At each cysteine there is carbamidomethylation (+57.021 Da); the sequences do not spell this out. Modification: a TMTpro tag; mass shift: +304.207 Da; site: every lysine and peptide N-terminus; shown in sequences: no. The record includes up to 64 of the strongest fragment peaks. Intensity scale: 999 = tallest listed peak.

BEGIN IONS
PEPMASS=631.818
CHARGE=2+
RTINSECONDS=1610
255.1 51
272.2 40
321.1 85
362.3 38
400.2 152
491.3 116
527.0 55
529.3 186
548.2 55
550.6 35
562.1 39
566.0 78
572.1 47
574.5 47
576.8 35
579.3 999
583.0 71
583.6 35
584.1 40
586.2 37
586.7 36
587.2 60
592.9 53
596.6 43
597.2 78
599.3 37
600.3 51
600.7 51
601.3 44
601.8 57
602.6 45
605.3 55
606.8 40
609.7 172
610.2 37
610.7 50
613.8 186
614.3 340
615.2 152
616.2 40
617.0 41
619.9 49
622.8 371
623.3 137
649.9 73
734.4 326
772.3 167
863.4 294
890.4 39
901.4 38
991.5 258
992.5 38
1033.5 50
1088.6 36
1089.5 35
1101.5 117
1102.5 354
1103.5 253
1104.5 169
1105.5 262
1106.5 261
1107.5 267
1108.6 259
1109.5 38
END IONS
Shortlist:
1) GEGGEEQPR (99%)
Mods: only the fixed ones; Molecular formula: C45[13C]7H84N14[15N]2O20; Monoisotopic mass: 1261.6223 Da; Bond coverage: 8 of 8; From protein: Putative membrane protein (KY5_2107, A0A291Q6K6)
Marked peaks:
255.1: y2-NH3
272.2: y2
362.3: b1
400.2: y3
491.3: b2
529.3: y4
548.2: b3
587.2: b4-H2O
605.3: b4
622.8: parent-H2O²⁺
734.4: b5
772.3: y7
863.4: b6
901.4: y8
991.5: b7
992.5: b7+i
1088.6: b8

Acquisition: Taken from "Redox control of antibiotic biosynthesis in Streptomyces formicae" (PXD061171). The material is from Streptomyces formicae. Sample details: material: whole-cell biomass; medium: SFM agar; time: 5 days growth. Proteins were proteolysed with trypsin. The measurements used Orbitrap Eclipse as the mass spectrometer and CID for fragmentation. The fragment scans are low resolution (about ±0.5 m/z).